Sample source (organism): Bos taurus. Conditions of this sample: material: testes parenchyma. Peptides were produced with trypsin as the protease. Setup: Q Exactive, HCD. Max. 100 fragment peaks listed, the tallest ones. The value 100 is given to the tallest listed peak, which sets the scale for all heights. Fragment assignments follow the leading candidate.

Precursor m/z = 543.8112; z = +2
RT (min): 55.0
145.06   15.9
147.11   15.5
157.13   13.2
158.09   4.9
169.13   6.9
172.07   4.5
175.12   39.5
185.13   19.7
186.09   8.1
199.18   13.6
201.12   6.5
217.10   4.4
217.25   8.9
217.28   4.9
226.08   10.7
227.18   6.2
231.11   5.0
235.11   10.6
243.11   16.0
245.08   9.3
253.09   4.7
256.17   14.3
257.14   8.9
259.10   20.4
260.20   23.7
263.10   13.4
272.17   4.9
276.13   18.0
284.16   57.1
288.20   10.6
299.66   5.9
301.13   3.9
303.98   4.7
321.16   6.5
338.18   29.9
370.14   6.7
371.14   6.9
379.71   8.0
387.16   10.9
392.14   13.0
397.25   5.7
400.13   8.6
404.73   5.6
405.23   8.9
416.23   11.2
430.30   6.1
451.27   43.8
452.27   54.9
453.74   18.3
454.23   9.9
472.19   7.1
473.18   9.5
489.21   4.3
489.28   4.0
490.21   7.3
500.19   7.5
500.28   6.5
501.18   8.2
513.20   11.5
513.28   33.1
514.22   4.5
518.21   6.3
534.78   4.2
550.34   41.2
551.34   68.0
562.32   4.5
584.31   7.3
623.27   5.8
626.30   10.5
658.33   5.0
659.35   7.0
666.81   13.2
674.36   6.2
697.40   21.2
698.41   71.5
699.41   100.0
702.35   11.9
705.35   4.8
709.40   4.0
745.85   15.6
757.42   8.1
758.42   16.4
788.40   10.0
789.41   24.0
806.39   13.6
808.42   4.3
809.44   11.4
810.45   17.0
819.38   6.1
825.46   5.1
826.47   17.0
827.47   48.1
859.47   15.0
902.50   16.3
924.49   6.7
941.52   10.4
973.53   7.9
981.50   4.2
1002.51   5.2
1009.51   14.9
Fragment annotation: 175.12 (y1 +R), 288.20 (y2 +L), 500.28 (y4 +PD), 789.41 (y7 +STT), 902.50 (y8 +L), 973.53 (y9 +A), 185.13 (b2 +IA), 158.09 (y1-17), 157.13 (a2)
Top candidate: IALSTTPDLR (confidence 90%)
Modifications: none
Elemental formula: C47H83N13O16
Bonds covered: 6 of 9
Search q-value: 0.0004
Taxon: Bos taurus
Observed mass: 1085.608 Da
Residues the ladder does not order: S4-T6, P7-D8
Likely also present: SGNQFVLYR (2+, m/z 542.28): 145.06 (b2), 259.10 (b3), 338.18 (y2), 387.16 (b4), 451.27 (y3), 550.34 (y4), 697.40 (y5), 825.46 (y6)